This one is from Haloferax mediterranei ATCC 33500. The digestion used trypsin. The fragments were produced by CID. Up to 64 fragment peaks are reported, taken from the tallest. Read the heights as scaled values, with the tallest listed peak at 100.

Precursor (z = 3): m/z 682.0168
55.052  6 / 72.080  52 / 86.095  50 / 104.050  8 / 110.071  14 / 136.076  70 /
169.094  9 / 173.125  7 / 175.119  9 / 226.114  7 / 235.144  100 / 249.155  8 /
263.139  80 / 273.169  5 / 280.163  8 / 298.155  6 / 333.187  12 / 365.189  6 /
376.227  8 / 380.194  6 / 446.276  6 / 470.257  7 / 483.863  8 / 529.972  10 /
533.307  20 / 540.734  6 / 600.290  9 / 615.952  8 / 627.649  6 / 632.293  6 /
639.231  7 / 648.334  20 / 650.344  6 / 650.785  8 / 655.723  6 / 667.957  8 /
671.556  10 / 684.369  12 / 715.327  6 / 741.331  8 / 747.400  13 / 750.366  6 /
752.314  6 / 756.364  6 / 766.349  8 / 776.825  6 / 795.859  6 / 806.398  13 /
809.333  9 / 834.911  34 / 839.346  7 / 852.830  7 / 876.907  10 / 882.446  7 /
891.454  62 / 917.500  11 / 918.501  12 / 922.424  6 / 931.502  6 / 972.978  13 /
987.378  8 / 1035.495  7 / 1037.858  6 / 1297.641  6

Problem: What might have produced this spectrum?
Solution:
#1 VYLGDEAHELGLVDSLGTR [near certain]

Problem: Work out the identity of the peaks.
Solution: [(175.119, "y1"), (333.187, "y3"), (446.276, "y4"), (533.307, "y5"), (648.334, "y6"), (747.400, "y7"), (917.500, "y9"), (684.369, "y13^2+"), (806.398, "y15^2+"), (834.911, "y16^2+"), (891.454, "y17^2+"), (972.978, "y18^2+"), (263.139, "b2"), (376.227, "b3"), (1297.641, "b12"), (756.364, "b14^2+"), (882.446, "y17-18^2+"), (235.144, "a2"), (380.194, "internal-HEL"), (72.080, "imm. V"), (86.095, "imm. L/I"), (110.071, "imm. H"), (136.076, "imm. Y")]

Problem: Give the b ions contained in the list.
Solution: b2, b3, b12 and b14.

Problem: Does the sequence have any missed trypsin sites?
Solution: None.

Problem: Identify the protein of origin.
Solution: Signal peptide peptidase SppA (sppA, I3R2W6), residues 255 to 273.

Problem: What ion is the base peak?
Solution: m/z 235.144 = a2; the first 2 residues (VY), charge 1+, minus CO.